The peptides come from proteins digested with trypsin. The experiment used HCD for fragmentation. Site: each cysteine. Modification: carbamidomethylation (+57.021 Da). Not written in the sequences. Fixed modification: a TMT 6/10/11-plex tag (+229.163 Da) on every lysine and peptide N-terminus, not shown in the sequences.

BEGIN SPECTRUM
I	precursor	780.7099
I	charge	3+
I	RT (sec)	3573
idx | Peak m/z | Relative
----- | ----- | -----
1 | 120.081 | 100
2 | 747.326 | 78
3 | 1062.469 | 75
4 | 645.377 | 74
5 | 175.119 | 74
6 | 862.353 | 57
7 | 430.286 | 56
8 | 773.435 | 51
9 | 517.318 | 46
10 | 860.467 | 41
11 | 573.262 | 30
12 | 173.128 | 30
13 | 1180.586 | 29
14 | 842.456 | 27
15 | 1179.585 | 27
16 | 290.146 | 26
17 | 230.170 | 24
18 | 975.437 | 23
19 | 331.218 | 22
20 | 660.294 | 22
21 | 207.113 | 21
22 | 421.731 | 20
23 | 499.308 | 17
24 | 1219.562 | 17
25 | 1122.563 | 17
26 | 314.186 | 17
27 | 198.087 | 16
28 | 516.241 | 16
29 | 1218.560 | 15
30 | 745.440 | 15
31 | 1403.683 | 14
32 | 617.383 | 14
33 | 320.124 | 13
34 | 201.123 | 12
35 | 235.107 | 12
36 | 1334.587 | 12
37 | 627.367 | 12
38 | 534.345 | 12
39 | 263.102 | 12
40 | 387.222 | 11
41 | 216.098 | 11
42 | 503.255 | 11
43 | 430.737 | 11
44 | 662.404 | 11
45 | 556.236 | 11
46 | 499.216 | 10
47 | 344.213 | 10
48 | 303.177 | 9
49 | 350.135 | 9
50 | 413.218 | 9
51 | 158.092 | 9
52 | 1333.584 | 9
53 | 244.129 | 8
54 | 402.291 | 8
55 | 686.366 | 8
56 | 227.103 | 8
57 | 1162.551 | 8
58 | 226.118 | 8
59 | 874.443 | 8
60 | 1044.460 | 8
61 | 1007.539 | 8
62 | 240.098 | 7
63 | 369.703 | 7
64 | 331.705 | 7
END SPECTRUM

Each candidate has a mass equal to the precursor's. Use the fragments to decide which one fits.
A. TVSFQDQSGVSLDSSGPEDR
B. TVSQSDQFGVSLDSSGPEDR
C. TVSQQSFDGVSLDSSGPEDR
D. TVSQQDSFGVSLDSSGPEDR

Answer: C (TVSQQSFDGVSLDSSGPEDR). Matching b and y ions: 15 for A, 16 for B, 20 for C and 17 for D.

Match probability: 0.99
Fragment ions: 120.081 -> imm F; 747.326 -> y7; 1062.469 -> y10; 645.377 -> b4; 175.119 -> y1; 862.353 -> y8; 430.286 -> b2; 773.435 -> b5; 517.318 -> b3; 860.467 -> b6; 573.262 -> y5; 173.128 -> int SL-CO; 1180.586 -> b9 M+1; 842.456 -> b6-H2O; 1179.585 -> b9; 290.146 -> y2; 230.170 -> intact tag; 975.437 -> y9; 331.218 -> b1; 660.294 -> y6; 207.113 -> int SF-CO; 499.308 -> b3-H2O; 1219.562 -> y12 M+1; 1122.563 -> b8; 198.087 -> int SQ-H2O; 516.241 -> y4; 1218.560 -> y12; 745.440 -> a5; 617.383 -> a4; 320.124 -> int FDG; 201.123 -> int SL; 235.107 -> int SF; 1334.587 -> y13 M+1; 627.367 -> b4-H2O; 263.102 -> int FD; 216.098 -> int SQ; 556.236 -> y5-NH3; 499.216 -> y4-NH3; 350.135 -> int SFD; 158.092 -> y1-NH3; 1333.584 -> y13; 244.129 -> int GVS; 402.291 -> a2; 227.103 -> int PE; 1162.551 -> b9-NH3; 226.118 -> int GVS-H2O; 1044.460 -> y10-H2O; 1007.539 -> b7